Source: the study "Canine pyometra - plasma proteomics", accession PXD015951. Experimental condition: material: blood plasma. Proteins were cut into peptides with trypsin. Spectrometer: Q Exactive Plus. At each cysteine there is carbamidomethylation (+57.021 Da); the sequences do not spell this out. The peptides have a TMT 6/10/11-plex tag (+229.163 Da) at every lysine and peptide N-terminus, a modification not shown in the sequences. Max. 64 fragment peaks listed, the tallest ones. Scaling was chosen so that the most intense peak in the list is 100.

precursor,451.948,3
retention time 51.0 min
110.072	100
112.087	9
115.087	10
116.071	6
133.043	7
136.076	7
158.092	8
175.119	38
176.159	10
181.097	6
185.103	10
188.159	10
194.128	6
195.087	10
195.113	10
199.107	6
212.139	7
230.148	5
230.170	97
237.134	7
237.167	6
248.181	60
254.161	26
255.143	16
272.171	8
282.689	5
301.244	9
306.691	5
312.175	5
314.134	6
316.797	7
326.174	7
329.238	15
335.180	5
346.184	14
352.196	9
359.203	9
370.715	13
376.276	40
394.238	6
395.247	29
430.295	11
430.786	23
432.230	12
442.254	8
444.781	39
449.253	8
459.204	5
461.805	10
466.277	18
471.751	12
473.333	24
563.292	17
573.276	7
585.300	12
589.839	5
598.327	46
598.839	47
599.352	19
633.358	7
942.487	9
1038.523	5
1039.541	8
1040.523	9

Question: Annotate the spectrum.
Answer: 175.119 y1 +R | 272.171 y2 +P | 466.277 y4 +PP | 461.805 y6^2 +KV | 432.230 b2 +SD | 395.247 b3^2 +K | 444.781 b4^2 +V | 158.092 y1-NH3 | 254.161 y2-H2O | 255.143 y2-NH3 | 352.196 y3-NH3 | 449.253 y4-NH3 | 112.087 imm R-NH3 | 230.170 tag ion

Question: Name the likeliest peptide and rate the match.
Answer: SDKVPPPR (99%)

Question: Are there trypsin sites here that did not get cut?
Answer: After K3; 1 in total.

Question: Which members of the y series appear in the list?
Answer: y1, y2, y4 and y6.

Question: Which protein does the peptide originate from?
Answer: Fibronectin (FN1, Q28275), residues 868 to 875.

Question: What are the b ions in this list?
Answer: b2, b3 and b4.